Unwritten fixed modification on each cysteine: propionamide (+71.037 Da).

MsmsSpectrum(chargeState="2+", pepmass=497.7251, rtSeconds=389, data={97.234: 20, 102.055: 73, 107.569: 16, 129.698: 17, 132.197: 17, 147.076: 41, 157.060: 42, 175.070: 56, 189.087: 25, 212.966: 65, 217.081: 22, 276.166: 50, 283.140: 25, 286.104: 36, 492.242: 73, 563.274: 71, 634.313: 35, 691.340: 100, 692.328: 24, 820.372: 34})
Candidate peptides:
#1 SSEGAASETR [firm, 99%]
Mods: none
Chemical formula: C37H63N13O19
Calculated monoisotopic mass: 993.4363 Da
Precursor error: -0.7 ppm
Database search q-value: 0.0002
Protein: Arpin (ARPIN, Q17QU3)
Position in protein: 204-213
Residues the ladder does not order: S7-E8, T9-R10
Explained peaks: {"Imm-E": 102.055, "a2": 147.076, "b2-H2O": 157.060, "b2": 175.070, "SE-CO internal": 189.087, "SE internal": 217.081, "y2": 276.166, "b3-H2O": 286.104, "y4": 492.242, "y5": 563.274, "y6": 634.313, "y7": 691.340, "y8": 820.372}

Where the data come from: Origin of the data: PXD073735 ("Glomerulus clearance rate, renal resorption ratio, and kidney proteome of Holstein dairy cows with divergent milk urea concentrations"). This sample is of Bos taurus origin. Recorded for this sample: strain: German Holstein; material: kidney cortex and medulla; medium: total mixed ration, 15% crude protein. The protein sample was treated with trypsin for digestion. MS instrument: Q Exactive HF.